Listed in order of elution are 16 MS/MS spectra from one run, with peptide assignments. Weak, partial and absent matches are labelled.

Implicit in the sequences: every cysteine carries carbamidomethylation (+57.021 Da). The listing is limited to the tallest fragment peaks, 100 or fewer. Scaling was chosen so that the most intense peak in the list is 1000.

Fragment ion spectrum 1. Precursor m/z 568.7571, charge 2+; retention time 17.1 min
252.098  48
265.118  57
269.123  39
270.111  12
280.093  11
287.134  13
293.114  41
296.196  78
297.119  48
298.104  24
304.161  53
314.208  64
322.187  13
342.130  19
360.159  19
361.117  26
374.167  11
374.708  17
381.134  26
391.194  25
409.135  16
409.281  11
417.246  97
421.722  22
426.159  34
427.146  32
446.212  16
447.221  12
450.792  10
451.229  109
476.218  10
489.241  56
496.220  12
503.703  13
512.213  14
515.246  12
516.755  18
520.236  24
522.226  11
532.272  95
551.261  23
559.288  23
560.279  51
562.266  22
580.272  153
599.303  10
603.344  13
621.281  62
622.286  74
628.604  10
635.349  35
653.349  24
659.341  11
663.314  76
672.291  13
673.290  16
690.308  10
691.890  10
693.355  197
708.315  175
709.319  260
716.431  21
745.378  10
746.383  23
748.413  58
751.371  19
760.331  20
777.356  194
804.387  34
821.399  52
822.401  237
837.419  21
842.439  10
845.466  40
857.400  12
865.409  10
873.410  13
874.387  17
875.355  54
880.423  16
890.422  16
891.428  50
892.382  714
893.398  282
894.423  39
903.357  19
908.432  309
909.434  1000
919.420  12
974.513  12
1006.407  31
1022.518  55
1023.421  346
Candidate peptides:
1. IMDNMDLER (0.99)
PTMs: none
Formula: C45H77N13O17S2
Calculated monoisotopic mass: 1135.5002 Da
Precursor mass error: -0.5 ppm
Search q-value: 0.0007
Taxon: Myxococcus xanthus
Neutral mass: 1135.500 Da
Interpreted peaks: y_2-NH3 = 287.134; y_2 = 304.161; b_3 = 360.159; internal MDN = 361.117; y_3 = 417.246; y_8-NH3²⁺ = 503.703; y_8²⁺ = 512.213; y_4-NH3 = 515.246; y_4 = 532.272; y_5 = 663.314; y_6-NH3 = 760.331; y_6 = 777.356; y_7-NH3 = 875.355; y_7 = 892.382; y_8 = 1023.421

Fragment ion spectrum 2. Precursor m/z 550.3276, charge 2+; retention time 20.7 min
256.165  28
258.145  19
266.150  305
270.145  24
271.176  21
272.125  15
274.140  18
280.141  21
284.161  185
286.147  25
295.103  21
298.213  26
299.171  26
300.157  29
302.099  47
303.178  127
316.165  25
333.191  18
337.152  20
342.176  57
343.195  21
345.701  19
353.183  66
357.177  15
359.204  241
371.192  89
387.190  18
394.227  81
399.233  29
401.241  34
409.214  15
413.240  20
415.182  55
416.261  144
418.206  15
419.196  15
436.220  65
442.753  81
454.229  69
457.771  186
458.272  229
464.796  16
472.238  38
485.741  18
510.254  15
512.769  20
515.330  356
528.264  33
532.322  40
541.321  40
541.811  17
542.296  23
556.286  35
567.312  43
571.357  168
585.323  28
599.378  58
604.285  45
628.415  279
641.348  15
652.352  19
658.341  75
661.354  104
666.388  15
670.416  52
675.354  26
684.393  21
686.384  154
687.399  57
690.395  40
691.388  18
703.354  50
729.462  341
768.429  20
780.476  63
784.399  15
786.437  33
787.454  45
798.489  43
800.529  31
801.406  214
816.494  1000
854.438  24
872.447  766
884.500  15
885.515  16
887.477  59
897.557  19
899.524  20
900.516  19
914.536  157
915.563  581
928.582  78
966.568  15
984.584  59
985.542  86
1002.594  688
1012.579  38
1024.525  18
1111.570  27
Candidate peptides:
1. PSVSTIVIGAR (0.99)
PTMs: none
Formula: C48H86N14O15
Calculated monoisotopic mass: 1098.6397 Da
Precursor mass error: +0.9 ppm
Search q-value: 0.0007
Neutral mass: 1098.641 Da
Interpreted peaks: a_3 = 256.165; b_3-H2O = 266.150; internal SVS = 274.140; b_3 = 284.161; y_3 = 303.178; a_4 = 343.195; b_4-H2O = 353.183; b_4 = 371.192; y_4-NH3 = 399.233; internal VSTI = 401.241; y_4 = 416.261; b_5-H2O = 454.229; b_5 = 472.238; y_5 = 515.330; parent-H2O²⁺ = 541.321; parent-NH3²⁺ = 541.811; b_6-H2O = 567.312; b_6 = 585.323; y_6 = 628.415; b_7-H2O = 666.388; b_7 = 684.393; y_7 = 729.462; y_8-H2O = 798.489; y_8 = 816.494; y_9-H2O = 897.557; y_9 = 915.563; y_10-H2O = 984.584; y_10 = 1002.594

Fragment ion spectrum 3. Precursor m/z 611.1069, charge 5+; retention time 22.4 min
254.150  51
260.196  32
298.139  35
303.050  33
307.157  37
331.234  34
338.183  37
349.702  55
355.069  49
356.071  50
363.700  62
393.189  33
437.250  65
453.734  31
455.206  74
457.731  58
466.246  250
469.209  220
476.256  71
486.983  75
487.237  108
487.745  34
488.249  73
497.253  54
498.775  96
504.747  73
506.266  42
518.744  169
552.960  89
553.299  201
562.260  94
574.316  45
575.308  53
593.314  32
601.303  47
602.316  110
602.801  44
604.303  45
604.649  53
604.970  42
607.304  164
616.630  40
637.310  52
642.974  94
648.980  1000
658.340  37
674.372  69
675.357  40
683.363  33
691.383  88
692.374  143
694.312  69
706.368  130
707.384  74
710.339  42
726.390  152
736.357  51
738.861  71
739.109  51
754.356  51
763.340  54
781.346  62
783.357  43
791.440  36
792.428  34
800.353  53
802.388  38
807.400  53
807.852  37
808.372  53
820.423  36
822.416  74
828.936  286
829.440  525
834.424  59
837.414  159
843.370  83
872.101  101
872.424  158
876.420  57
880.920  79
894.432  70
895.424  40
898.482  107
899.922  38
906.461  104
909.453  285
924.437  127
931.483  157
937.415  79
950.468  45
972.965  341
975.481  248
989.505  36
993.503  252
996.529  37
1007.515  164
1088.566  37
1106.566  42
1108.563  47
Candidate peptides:
1. VLSHPASVDSIPSSAGREDHVSMGMTAALK via the M+1 peak (0.90)
PTMs: none
Formula: C128H212N38O44S2
Calculated monoisotopic mass: 3049.4961 Da
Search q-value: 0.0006
Taxon: Myxococcus xanthus
Neutral mass: 3050.498 Da (M+1 peak)
Interpreted peaks: y_2 = 260.196; y_3 = 331.234; internal LSH = 338.183; internal SHPA = 393.189; b_4 = 437.250; b_9²⁺ = 453.734; internal HVSM = 455.206; b_10-H2O²⁺ = 488.249; b_10²⁺ = 497.253; b_12-H2O²⁺ = 593.314; b_12²⁺ = 602.316; parent-H2O⁵⁺ = 607.304; y_18³⁺ = 616.630; y_19³⁺ = 648.980; b_7-H2O = 674.372; y_7 = 691.383; b_7 = 692.374; b_8 = 791.440; y_8 = 822.416; y_16²⁺ = 837.414; y_26³⁺ = 872.101; y_17-NH3²⁺ = 872.424; y_17²⁺ = 880.920; b_9 = 906.461; y_9 = 909.453; y_18²⁺ = 924.437; y_19²⁺ = 972.965; b_10-H2O = 975.481; b_10 = 993.503; b_11-H2O = 1088.566; b_11 = 1106.566

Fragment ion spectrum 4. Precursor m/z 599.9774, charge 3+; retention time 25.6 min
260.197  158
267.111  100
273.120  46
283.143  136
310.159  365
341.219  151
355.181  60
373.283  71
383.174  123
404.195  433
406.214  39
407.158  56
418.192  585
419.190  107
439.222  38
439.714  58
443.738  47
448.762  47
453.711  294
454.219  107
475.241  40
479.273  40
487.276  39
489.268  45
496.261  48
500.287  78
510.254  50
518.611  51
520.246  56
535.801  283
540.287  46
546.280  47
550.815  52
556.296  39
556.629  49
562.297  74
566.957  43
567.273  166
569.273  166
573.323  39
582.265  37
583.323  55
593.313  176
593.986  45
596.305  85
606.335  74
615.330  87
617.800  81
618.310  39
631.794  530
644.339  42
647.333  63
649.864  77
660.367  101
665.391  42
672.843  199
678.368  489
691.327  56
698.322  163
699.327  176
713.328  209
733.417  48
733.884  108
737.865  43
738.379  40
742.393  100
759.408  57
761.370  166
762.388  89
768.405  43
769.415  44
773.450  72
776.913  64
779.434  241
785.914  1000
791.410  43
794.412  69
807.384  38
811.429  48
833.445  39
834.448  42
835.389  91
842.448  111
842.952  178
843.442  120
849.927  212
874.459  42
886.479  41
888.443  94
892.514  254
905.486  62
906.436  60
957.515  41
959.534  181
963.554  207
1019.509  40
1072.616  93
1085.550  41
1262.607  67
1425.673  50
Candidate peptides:
1. VK[+226.0776]DEHALNEYLLK (0.90)
PTMs: biotinylation on K2
Formula: C81H128N20O24S
Calculated monoisotopic mass: 1796.9131 Da
Precursor mass error: -1.5 ppm
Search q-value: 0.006
Taxon: Myxococcus xanthus
Neutral mass: 1796.910 Da
Interpreted peaks: y_2 = 260.197; y_3 = 373.283; internal NEY = 407.158; b_5²⁺ = 418.192; b_6²⁺ = 453.711; b_7²⁺ = 510.254; y_9²⁺ = 550.815; y_12³⁺ = 566.957; b_8²⁺ = 567.273; b_3 = 569.273; parent-H2O³⁺ = 593.986; y_10-H2O²⁺ = 606.335; y_10²⁺ = 615.330; b_9²⁺ = 631.794; y_5 = 665.391; y_11²⁺ = 672.843; b_4 = 698.322; b_10²⁺ = 713.328; b_11-NH3²⁺ = 761.370; y_6 = 779.434; a_5 = 807.384; b_5 = 835.389; y_12²⁺ = 849.927; y_7 = 892.514; y_8 = 963.554; b_7 = 1019.509; b_9 = 1262.607; b_10 = 1425.673

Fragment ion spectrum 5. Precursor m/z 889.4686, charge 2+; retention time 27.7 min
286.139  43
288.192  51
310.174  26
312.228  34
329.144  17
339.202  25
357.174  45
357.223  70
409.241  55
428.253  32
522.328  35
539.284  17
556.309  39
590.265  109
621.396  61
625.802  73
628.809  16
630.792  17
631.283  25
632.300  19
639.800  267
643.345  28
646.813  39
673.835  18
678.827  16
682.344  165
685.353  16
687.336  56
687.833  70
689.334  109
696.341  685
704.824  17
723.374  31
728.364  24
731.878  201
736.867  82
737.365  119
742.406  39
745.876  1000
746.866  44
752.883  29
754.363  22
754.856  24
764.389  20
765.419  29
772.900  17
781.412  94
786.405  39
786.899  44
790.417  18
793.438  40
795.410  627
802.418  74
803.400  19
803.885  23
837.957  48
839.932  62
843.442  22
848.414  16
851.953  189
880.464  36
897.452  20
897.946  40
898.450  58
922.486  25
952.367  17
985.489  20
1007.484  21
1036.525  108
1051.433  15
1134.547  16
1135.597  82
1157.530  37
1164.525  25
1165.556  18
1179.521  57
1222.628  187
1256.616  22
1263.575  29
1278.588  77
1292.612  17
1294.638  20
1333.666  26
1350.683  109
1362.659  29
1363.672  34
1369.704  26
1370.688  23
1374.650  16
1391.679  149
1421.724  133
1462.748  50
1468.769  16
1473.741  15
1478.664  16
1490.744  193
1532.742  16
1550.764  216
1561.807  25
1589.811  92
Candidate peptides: not identified
Neutral mass: 1776.923 Da

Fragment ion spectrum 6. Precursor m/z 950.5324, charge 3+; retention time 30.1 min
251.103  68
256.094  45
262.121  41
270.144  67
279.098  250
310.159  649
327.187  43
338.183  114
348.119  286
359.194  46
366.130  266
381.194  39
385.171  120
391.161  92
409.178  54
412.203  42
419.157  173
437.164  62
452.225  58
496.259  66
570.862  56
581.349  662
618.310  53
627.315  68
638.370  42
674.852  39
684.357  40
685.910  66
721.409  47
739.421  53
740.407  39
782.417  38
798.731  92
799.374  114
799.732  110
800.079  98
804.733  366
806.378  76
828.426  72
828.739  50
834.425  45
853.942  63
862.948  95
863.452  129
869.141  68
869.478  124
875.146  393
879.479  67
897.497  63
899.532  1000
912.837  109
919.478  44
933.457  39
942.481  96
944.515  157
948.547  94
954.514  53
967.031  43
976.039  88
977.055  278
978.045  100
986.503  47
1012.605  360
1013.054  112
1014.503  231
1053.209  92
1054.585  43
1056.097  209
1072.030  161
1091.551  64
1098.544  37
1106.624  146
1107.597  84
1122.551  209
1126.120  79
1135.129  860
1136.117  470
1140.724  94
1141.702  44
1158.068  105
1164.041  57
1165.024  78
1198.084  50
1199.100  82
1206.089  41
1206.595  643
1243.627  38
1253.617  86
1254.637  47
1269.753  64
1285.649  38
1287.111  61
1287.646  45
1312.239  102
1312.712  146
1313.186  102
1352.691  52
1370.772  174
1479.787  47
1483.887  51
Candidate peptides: no peptide assigned
Neutral mass: 2848.575 Da

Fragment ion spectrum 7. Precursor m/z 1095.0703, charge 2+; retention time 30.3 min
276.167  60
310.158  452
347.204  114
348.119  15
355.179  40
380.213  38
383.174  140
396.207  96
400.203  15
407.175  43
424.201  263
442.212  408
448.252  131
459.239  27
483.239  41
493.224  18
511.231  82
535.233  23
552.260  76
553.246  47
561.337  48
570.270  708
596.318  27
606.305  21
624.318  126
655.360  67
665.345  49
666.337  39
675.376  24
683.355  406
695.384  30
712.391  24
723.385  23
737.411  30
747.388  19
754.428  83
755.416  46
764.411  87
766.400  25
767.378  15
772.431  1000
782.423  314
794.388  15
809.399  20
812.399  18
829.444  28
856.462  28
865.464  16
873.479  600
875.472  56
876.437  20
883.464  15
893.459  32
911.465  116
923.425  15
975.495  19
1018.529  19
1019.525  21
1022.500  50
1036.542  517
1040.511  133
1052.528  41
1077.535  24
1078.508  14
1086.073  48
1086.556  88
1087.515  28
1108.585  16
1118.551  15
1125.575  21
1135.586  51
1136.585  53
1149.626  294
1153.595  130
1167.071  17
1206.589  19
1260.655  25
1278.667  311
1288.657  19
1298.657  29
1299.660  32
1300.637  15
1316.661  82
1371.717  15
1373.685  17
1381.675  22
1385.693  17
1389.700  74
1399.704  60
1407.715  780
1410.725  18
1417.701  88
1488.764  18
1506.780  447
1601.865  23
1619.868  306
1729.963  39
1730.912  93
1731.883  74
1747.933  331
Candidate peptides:
1. SK[+226.0776]QLVEELYTPNLTATR (0.90)
PTMs: biotinylation on K2
Formula: C96H157N25O31S
Calculated monoisotopic mass: 2188.1198 Da
Precursor mass error: +2.9 ppm
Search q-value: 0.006
Neutral mass: 2188.126 Da
Interpreted peaks: y_2 = 276.167; y_3 = 347.204; b_2-H2O = 424.201; b_2 = 442.212; y_4 = 448.252; internal K[+226.0776]Q = 483.239; b_3-H2O = 552.260; b_3-NH3 = 553.246; y_5 = 561.337; b_3 = 570.270; internal K[+226.0776]QL = 596.318; a_4 = 655.360; b_4-H2O = 665.345; y_6 = 675.376; b_4 = 683.355; y_7-H2O = 754.428; b_5-H2O = 764.411; y_7 = 772.431; b_5 = 782.423; y_15-H2O²⁺ = 865.464; y_8 = 873.479; b_6-H2O = 893.459; b_6 = 911.465; y_9-H2O = 1018.529; y_9-NH3 = 1019.525; b_7-H2O = 1022.500; y_9 = 1036.542; b_7 = 1040.511; parent-NH3²⁺ = 1086.556; b_8-H2O = 1135.586; b_8-H2O isotope = 1136.585; y_10 = 1149.626; b_8 = 1153.595; y_11-H2O = 1260.655; y_11 = 1278.667; a_9 = 1288.657; b_9-H2O = 1298.657; b_9-H2O isotope = 1299.660; b_9 = 1316.661; y_12-H2O = 1389.700; b_10-H2O = 1399.704; y_12 = 1407.715; b_10 = 1417.701; y_13-H2O = 1488.764; y_13 = 1506.780; y_14-H2O = 1601.865; y_14 = 1619.868; y_15-NH3 = 1730.912; y_15 = 1747.933

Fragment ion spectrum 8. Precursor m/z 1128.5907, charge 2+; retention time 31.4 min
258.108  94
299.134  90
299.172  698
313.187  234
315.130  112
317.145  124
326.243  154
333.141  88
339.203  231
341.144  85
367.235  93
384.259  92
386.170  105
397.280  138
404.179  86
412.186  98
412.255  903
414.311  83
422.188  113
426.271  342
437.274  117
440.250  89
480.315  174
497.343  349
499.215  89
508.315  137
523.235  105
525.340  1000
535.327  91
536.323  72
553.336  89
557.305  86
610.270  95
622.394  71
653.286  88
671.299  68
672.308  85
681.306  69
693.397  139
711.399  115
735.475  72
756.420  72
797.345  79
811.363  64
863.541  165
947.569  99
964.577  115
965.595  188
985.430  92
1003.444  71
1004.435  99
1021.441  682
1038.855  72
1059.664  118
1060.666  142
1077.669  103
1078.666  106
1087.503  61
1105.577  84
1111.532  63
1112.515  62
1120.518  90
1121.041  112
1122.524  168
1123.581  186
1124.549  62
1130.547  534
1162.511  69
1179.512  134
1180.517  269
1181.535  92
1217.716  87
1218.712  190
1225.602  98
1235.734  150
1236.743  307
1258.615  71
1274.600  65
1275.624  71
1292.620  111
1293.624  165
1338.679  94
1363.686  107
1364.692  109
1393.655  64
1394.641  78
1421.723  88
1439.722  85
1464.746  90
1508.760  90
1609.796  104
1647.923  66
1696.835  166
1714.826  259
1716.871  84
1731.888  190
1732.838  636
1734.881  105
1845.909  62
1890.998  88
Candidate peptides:
1. VAQLLPLQTLGTPDQASTAGSTS (0.99)
PTMs: none
Formula: C96H162N26O36
Calculated monoisotopic mass: 2255.1645 Da
Precursor mass error: +1.0 ppm
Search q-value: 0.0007
Taxon: Myxococcus xanthus
Neutral mass: 2255.167 Da
Interpreted peaks: b_3 = 299.172; internal AQL = 313.187; internal DQA = 315.130; internal STAG = 317.145; y_4-H2O = 333.141; internal PLQ = 339.203; internal PDQ = 341.144; a_4 = 384.259; y_5-H2O = 404.179; internal PDQA = 412.186; b_4 = 412.255; y_5 = 422.188; internal AQLL = 426.271; internal PLQT = 440.250; a_5 = 497.343; internal PDQAS = 499.215; b_5-NH3 = 508.315; y_6 = 523.235; b_5 = 525.340; internal PLQTL = 553.336; y_7 = 610.270; b_6 = 622.394; y_8 = 681.306; b_7 = 735.475; b_8 = 863.541; b_9 = 964.577; y_11-H2O = 1003.444; y_11 = 1021.441; b_10-H2O = 1059.664; b_10-H2O isotope = 1060.666; b_10 = 1077.669; b_10 isotope = 1078.666; y_13 = 1179.512; b_12-H2O = 1217.716; b_12-NH3 = 1218.712; b_12 = 1235.734; y_14-H2O = 1274.600; y_15 = 1393.655; y_18-NH3 = 1714.826

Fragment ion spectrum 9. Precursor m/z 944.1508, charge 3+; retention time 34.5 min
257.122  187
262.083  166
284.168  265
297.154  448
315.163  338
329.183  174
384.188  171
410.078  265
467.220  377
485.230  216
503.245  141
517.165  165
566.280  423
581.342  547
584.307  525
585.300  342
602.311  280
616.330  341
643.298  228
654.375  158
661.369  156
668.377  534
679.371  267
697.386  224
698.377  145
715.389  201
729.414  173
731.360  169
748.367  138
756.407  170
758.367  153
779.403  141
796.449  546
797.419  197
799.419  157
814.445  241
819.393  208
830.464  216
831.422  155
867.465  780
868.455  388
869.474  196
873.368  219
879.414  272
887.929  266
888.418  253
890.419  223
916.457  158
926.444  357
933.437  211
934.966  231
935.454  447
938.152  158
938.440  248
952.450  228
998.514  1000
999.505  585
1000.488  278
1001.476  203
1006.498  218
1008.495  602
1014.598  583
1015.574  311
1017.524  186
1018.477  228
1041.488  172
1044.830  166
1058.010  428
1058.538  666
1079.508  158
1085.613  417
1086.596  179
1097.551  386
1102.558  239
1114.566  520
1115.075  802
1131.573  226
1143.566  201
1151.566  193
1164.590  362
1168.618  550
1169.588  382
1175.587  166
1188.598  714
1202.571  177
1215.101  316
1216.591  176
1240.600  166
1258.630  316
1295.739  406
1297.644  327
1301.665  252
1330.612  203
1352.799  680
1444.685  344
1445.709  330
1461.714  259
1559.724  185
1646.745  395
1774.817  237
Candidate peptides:
1. AATASTVLVLQQSDFEAVMAQ[+0.9840]SPSLHK (0.85)
2. another sequence or form (0.15)
PTMs: deamidation on Q21
Formula: C123H200N32O42S
Calculated monoisotopic mass: 2829.4219 Da
Precursor mass error: +3.1 ppm
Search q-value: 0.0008
Taxon: Myxococcus xanthus
Neutral mass: 2829.431 Da
Interpreted peaks: y_2 = 284.168; b_4-H2O = 297.154; b_4 = 315.163; b_5-H2O = 384.188; b_6-H2O = 485.230; b_6 = 503.245; y_5 = 581.342; b_7-H2O = 584.307; y_11²⁺ = 585.300; b_7 = 602.311; y_6 = 668.377; b_8-H2O = 697.386; b_8 = 715.389; y_7-H2O = 779.403; b_9-H2O = 796.449; y_7 = 797.419; y_8 = 868.455; y_16-H2O²⁺ = 879.414; y_16²⁺ = 888.418; parent-H2O³⁺ = 938.152; y_17²⁺ = 952.450; y_9 = 999.505; y_18-NH3²⁺ = 1000.488; y_19²⁺ = 1058.538; y_20²⁺ = 1115.075; y_11-H2O = 1151.566; y_21²⁺ = 1164.590; y_11 = 1169.588; y_22²⁺ = 1215.101; y_23²⁺ = 1258.630; y_13 = 1445.709

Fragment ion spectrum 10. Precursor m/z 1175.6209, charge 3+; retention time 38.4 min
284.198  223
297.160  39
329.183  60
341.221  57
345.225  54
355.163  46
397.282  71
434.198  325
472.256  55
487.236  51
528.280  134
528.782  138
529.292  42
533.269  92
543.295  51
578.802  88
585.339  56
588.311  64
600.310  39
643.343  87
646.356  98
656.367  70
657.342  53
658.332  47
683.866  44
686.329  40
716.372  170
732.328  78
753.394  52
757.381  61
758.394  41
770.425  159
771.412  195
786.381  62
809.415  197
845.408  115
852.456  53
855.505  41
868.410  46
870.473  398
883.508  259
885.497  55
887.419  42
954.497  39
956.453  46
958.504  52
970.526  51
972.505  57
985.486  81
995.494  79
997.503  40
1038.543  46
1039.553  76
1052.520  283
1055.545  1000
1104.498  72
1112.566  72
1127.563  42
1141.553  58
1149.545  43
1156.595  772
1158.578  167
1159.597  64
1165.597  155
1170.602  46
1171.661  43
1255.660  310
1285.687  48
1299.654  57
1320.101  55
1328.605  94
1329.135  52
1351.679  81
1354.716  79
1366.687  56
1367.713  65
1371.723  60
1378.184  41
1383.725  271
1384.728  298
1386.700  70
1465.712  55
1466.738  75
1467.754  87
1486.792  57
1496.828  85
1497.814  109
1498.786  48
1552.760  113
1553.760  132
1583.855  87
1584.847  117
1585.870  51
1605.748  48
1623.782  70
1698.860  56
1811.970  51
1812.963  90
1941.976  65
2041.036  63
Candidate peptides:
1. VAIIGMANISSLNSIVEGGNSLQVTPLEQNEVAR via the M+1 peak (0.70)
2. VAIIGMANISSLN[+0.9840]SIVEGGNSLQVTPLEQNEVAR (0.10)
3. VAIIGMANISSLNSIVEGGN[+0.9840]SLQVTPLEQNEVAR (0.10)
Neutral mass: 3523.841 Da (M+1 peak)
Interpreted peaks, assuming the first: b_3 = 284.198; internal SLQ = 329.183; internal LQV = 341.221; y_3 = 345.225; b_4 = 397.282; y_9²⁺ = 528.280; y_9²⁺ isotope = 528.782; y_10²⁺ = 578.802; b_6 = 585.339; y_5 = 588.311; b_7 = 656.367; y_6 = 716.372; b_8-NH3 = 753.394; b_8 = 770.425; y_7 = 845.408; b_9 = 883.508; y_8 = 958.504; b_10 = 970.526; b_11-H2O = 1039.553; y_9 = 1055.545; y_10 = 1156.595; y_11 = 1255.660; b_14-NH3 = 1354.716; y_12-NH3 = 1366.687; b_14 = 1371.723; y_12 = 1383.725; y_12 isotope = 1384.728; y_13 = 1496.828; b_16 = 1583.855; b_16 isotope = 1584.847

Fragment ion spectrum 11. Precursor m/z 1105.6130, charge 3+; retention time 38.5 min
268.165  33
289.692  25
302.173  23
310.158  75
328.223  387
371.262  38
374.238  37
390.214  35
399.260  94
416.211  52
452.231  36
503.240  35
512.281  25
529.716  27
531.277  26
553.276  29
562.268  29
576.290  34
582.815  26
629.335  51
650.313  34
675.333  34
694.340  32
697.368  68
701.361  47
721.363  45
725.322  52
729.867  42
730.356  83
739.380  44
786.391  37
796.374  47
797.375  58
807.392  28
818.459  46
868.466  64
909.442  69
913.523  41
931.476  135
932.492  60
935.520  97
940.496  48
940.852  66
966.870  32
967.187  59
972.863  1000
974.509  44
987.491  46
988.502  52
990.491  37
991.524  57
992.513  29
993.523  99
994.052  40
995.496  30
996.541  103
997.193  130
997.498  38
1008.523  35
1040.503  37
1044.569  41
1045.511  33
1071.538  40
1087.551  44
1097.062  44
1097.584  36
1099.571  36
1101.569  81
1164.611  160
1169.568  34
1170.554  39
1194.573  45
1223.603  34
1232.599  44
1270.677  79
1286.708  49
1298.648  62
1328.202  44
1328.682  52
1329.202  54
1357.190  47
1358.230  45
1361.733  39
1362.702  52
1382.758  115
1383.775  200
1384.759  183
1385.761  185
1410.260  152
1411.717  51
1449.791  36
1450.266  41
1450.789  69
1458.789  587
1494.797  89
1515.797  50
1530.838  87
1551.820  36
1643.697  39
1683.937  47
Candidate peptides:
1. TLLAPPGEQAAK[+226.0776]AQTLLVNKLPIAFSPDGK (0.30)
2. another sequence or form (0.70)
Neutral mass: 3313.817 Da
Interpreted peaks: b_3 = 328.223; a_4 = 371.262; b_4 = 399.260; y_4 = 416.211; y_5 = 503.240; y_6 = 650.313; y_9 = 931.476; y_27³⁺ = 996.541; y_10 = 1044.569; y_12 = 1286.708; y_24²⁺ = 1361.733; y_13 = 1385.761; y_25²⁺ = 1410.260; y_26-H2O²⁺ = 1449.791; y_26-NH3²⁺ = 1450.266; y_26²⁺ = 1458.789

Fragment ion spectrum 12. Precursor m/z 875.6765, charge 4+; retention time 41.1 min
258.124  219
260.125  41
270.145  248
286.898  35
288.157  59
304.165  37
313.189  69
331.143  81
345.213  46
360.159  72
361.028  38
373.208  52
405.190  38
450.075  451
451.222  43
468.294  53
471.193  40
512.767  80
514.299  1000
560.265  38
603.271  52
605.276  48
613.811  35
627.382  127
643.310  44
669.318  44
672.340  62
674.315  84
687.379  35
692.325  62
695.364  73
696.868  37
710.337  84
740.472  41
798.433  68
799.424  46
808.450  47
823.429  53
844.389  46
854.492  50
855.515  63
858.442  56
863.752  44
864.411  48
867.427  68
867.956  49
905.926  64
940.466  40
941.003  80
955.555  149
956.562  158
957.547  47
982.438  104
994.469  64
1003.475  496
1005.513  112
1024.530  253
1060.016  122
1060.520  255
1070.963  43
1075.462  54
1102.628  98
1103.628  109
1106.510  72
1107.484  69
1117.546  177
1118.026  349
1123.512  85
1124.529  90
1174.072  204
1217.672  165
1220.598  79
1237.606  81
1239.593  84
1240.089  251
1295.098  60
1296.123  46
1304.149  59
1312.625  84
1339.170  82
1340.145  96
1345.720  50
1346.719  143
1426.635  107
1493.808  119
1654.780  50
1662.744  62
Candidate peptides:
1. SSLYSTAIAQMLDIPVFHVN[+0.9840]GDDPEACVHIAK (0.80)
2. another sequence or form (0.20)
Neutral mass: 3498.677 Da
Interpreted peaks: internal STA = 260.125; b_3-H2O = 270.145; b_3 = 288.157; internal IAQ = 313.189; internal AQM = 331.143; internal MLD = 360.159; internal STAI = 373.208; b_4 = 451.222; y_4 = 468.294; y_9²⁺ = 512.767; y_18³⁺ = 669.318; b_7-H2O = 692.325; b_7 = 710.337; y_7 = 798.433; b_8 = 823.429; y_18-H2O²⁺ = 994.469; y_18²⁺ = 1003.475; y_9 = 1024.530; y_19²⁺ = 1060.016; y_19²⁺ isotope = 1060.520; y_20²⁺ = 1117.546; y_21²⁺ = 1174.072; y_22²⁺ = 1239.593; y_23-NH3²⁺ = 1295.098; y_13 = 1426.635; y_30-NH3²⁺ = 1654.780; y_15 = 1662.744

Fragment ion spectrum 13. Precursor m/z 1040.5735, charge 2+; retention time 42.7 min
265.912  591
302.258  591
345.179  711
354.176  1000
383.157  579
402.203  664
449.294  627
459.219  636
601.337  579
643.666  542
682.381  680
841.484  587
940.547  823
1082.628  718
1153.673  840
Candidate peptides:
1. VKSQDVLAVAAAVAQAVGGPAAS (0.90)
PTMs: none
Formula: C90H154N26O30
Calculated monoisotopic mass: 2079.1324 Da
Precursor mass error: +0.0 ppm
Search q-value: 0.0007
Neutral mass: 2079.132 Da
Interpreted peaks: y_4 = 345.179; y_5 = 402.203; y_6 = 459.219; b_8 = 841.484; b_9 = 940.547; b_11 = 1082.628; b_12 = 1153.673

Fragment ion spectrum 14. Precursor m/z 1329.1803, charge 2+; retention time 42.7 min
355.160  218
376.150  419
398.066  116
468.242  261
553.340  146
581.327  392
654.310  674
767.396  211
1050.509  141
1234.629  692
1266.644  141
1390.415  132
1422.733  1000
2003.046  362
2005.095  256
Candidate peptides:
1. GVGVTDFDKYQLVPGAELLPDYFI via the M+1 peak (0.60)
2. another sequence or form (0.40)
Neutral mass: 2656.346 Da (M+1 peak)
Interpreted peaks: internal PGAE = 355.160; internal PDY = 376.150; internal PGAEL = 468.242; internal PGAELL = 581.327; y_5 = 654.310; y_6 = 767.396; y_11 = 1234.629; b_13 = 1422.733; b_19 = 2003.046

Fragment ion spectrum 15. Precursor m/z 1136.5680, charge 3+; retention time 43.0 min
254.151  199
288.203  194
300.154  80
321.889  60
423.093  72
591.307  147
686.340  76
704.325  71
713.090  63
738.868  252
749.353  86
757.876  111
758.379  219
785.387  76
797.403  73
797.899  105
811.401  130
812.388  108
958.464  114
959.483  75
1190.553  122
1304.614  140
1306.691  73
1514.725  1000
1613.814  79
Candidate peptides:
1. GTILSTETAEGYVTAVAEVPLNTMFGYSTDLR via the M+1 peak (0.90)
PTMs: none
Formula: C150H236N36O52S
Calculated monoisotopic mass: 3405.6650 Da
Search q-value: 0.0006
Taxon: Myxococcus xanthus
Neutral mass: 3406.682 Da (M+1 peak)
Interpreted peaks: b_3-H2O = 254.151; y_2 = 288.203; internal VAE = 300.154; y_5 = 591.307; y_13-NH3²⁺ = 749.353; y_13²⁺ = 757.876; y_13²⁺ isotope = 758.379; y_7 = 811.401; y_8 = 958.464; y_10 = 1190.553; y_11 = 1304.614; y_13 = 1514.725; y_14 = 1613.814

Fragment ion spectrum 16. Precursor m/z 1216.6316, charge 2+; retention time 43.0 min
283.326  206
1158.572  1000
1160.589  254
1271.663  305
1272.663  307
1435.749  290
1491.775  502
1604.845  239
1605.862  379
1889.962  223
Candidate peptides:
1. WLLEADVLGYLPQIAATESEGR via the M+1 peak (0.60)
2. another sequence or form (0.40)
Neutral mass: 2431.249 Da (M+1 peak)
Interpreted peaks: y_11 = 1158.572; b_10 = 1160.589; y_12 = 1271.663; y_12 isotope = 1272.663; y_15 = 1604.845; y_15 isotope = 1605.862; y_18 = 1889.962

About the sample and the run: The material is from Myxococcus xanthus. Cells with biotin 100 µM and cephalexin 35 µg/ml for 4 h; RIPA lysis, streptavidin bead enrichment, on-bead trypsin digest, C18 desalting; nanoLC C18 40 min gradient, Orbitrap Exploris 480, data-dependent acquisition. Sample conditions: material: cells; treatment: biotin 100 µM and cephalexin 35 µg/ml; time: 4 h; medium: 1% CTT liquid medium; extract: streptavidin enrichment of biotinylated proteins, on-bead tryptic digest. The proteins were cleaved with trypsin. Precursors were fragmented using HCD; instrument: Orbitrap Exploris 480.